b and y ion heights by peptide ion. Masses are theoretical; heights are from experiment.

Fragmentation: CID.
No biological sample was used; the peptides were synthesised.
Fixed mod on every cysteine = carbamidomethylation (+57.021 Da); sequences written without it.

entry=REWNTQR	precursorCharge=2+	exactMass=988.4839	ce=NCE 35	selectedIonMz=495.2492
(175.119,0.720) y1;
(286.151,0.360) b2;
(303.178,0.120) y2;
(344.164,0.200) b5^2;
(352.677,0.040) y5^2;
(404.225,0.280) y3;
(408.193,0.120) b6^2;
(417.199,0.480) y6^2;
(472.230,0.360) b3;
(518.268,0.160) y4;
(586.273,0.440) b4;
(687.321,0.400) b5;
(704.347,0.600) y5;
(815.379,1.000) b6;
(833.390,0.720) y6
END

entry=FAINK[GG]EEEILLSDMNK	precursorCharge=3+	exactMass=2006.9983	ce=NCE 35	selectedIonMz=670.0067
(219.113,0.030) b2;
(261.156,0.060) y2;
(297.631,0.010) y5^2;
(332.197,0.040) b3;
(354.173,0.020) y6^2;
(392.196,0.050) y3;
(410.715,0.030) y7^2;
(446.240,0.030) b4;
(467.257,0.040) y8^2;
(473.735,0.020) b7^2;
(507.223,0.280) y4;
(531.779,0.020) y9^2;
(538.256,0.100) b8^2;
(594.255,1.000) y5;
(596.300,0.100) y10^2;
(651.340,0.820) b10^2;
(660.821,0.080) y11^2;
(688.378,0.060) b5;
(707.339,0.650) y6;
(707.882,0.640) b11^2;
(751.398,0.350) b12^2;
(781.890,0.030) y12^2;
(808.912,0.040) b13^2;
(817.420,0.080) b6;
(820.423,0.260) y7;
(838.912,0.080) y13^2;
(874.432,0.140) b14^2;
(895.454,0.100) y14^2;
(930.972,0.020) y15^2;
(931.454,0.150) b15^2;
(933.507,0.050) y8;
(946.463,0.030) b7;
(1075.505,0.050) b8;
(1188.589,0.070) b9;
(1301.674,0.020) b10
END

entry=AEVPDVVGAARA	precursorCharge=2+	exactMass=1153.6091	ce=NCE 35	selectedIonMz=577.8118
(201.087,0.160) b2;
(246.156,0.020) y2;
(272.664,0.030) y6^2;
(300.155,0.180) b3;
(317.193,0.030) y3;
(388.230,0.020) y4;
(428.238,0.590) y9^2;
(445.252,0.200) y5;
(477.772,0.410) y10^2;
(512.235,0.020) b5;
(533.288,0.190) b11^2;
(542.293,0.020) y11^2;
(544.320,0.170) y6;
(611.304,0.110) b6;
(643.389,0.030) y7;
(710.372,0.130) b7;
(758.416,0.030) y8;
(767.393,0.030) b8;
(838.430,0.030) b9;
(855.468,1.000) y9;
(909.468,0.020) b10;
(954.537,0.060) y10
END

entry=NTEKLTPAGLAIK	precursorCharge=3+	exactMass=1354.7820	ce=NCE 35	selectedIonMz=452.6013
(216.098,0.050) b2;
(331.234,0.020) y3;
(335.218,1.000) y7^2;
(344.187,0.170) b6^2;
(385.742,0.040) y8^2;
(392.714,0.020) b7^2;
(428.232,0.060) b8^2;
(442.284,0.020) y9^2;
(444.318,0.040) y4;
(501.340,0.100) y5;
(506.332,0.020) y10^2;
(548.803,0.020) b11^2;
(570.853,0.220) y11^2;
(572.377,0.090) y6;
(586.320,0.030) b5;
(621.377,0.050) y12^2;
(669.429,0.340) y7;
(687.367,0.200) b6
END

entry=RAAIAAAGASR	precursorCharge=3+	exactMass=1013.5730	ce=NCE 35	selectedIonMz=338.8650
(175.119,0.030) y1;
(195.608,0.040) y4^2;
(231.127,0.240) y5^2;
(242.156,0.050) b5^2;
(262.151,0.070) y2;
(266.646,0.120) y6^2;
(277.674,0.310) b6^2;
(299.183,0.180) b3;
(302.164,0.030) y7^2;
(313.193,1.000) b7^2;
(333.188,0.100) y3;
(377.222,0.090) b9^2;
(390.210,1.000) y4;
(394.225,0.050) y9^2;
(412.267,0.040) b4;
(420.738,0.020) b10^2;
(461.247,0.180) y5;
(483.304,0.180) b5;
(532.284,0.030) y6;
(554.341,0.360) b6;
(625.378,0.020) b7;
(682.399,0.010) b8
END

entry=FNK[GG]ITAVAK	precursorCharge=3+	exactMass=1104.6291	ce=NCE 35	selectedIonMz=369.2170
(147.113,0.020) y1;
(301.697,0.030) y6^2;
(309.174,0.370) b4^2;
(317.218,0.220) y3;
(359.698,0.040) b5^2;
(388.255,0.420) y4;
(395.216,0.070) b6^2;
(422.766,0.180) y7^2;
(444.751,0.020) b7^2;
(480.269,0.040) b8^2;
(489.303,1.000) y5;
(504.257,0.110) b3;
(602.387,0.040) y6;
(617.341,0.120) b4;
(718.388,0.020) b5
END

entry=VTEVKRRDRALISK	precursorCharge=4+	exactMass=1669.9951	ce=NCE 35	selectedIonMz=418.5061
(201.123,0.023) b2;
(344.229,0.047) y6^2;
(380.891,0.012) b9^3;
(401.743,0.023) y7^2;
(435.269,0.023) b7^2;
(442.265,0.140) b11^3;
(447.953,0.186) y11^3;
(479.793,0.128) y8^2;
(490.967,0.384) y12^3;
(492.783,0.058) b8^2;
(508.970,0.465) b13^3;
(524.650,1.000) y13^3;
(662.894,0.023) b11^2;
(687.451,0.023) y6;
(713.430,0.023) b6
END

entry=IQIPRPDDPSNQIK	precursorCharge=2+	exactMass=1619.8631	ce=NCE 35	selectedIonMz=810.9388
(242.150,0.030) b2;
(355.234,0.020) b3;
(585.299,0.010) y10^2;
(589.330,0.020) y5;
(608.388,0.030) b5;
(617.315,0.030) b11^2;
(633.826,0.050) y11^2;
(681.344,0.130) b12^2;
(686.383,0.830) y6;
(690.367,0.090) y12^2;
(737.886,0.030) b13^2;
(754.397,0.030) y13^2;
(801.410,0.430) y7;
(820.468,0.160) b7;
(935.495,1.000) b8;
(1013.490,0.030) y9;
(1119.579,0.010) b10;
(1233.622,0.040) b11;
(1266.644,0.050) y11;
(1361.681,0.040) b12;
(1379.728,0.030) y12;
(1474.765,0.030) b13
END

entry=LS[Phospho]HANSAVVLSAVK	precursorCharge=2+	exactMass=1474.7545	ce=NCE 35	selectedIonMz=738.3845
(246.181,0.030) y2;
(317.218,0.030) y3;
(358.239,0.010) y7^2;
(393.758,0.040) y8^2;
(404.250,0.220) y4;
(430.687,0.020) b8^2;
(437.274,0.010) y9^2;
(480.221,0.110) b9^2;
(489.186,0.050) b4;
(494.295,0.020) y10^2;
(517.334,0.210) y5;
(529.814,0.020) y11^2;
(536.763,0.040) b10^2;
(580.279,0.090) b11^2;
(598.343,1.000) y12^2;
(603.229,0.120) b5;
(615.798,0.130) b12^2;
(616.403,0.410) y6;
(665.332,0.070) b13^2;
(681.842,0.620) y13^2;
(715.471,0.340) y7;
(761.298,0.020) b7;
(786.508,0.120) y8;
(860.366,0.110) b8;
(873.540,0.260) y9;
(959.435,0.080) b9;
(987.583,0.200) y10;
(1058.620,0.420) y11;
(1072.519,0.080) b10;
(1159.551,0.010) b11;
(1230.588,0.010) b12;
(1329.656,0.060) b13
END

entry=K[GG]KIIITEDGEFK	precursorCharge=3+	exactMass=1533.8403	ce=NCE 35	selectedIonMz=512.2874
(186.124,0.020) b2^2;
(242.666,0.010) b3^2;
(294.181,0.410) y2;
(298.140,0.020) y5^2;
(299.208,0.130) b4^2;
(355.750,0.530) b5^2;
(362.661,0.040) y6^2;
(371.240,0.060) b2;
(406.274,0.380) b6^2;
(413.185,0.640) y7^2;
(423.224,0.030) y3;
(469.727,0.310) y8^2;
(470.795,0.280) b7^2;
(480.245,0.300) y4;
(484.324,0.220) b3;
(526.269,0.020) y9^2;
(528.308,0.170) b8^2;
(556.819,0.050) b9^2;
(595.272,0.720) y5;
(597.408,0.720) b4;
(621.340,0.470) b10^2;
(694.875,0.070) b11^2;
(710.492,1.000) b5;
(724.315,0.630) y6;
(811.540,0.080) b6;
(825.362,0.910) y7;
(938.447,0.100) y8;
(940.583,0.020) b7
END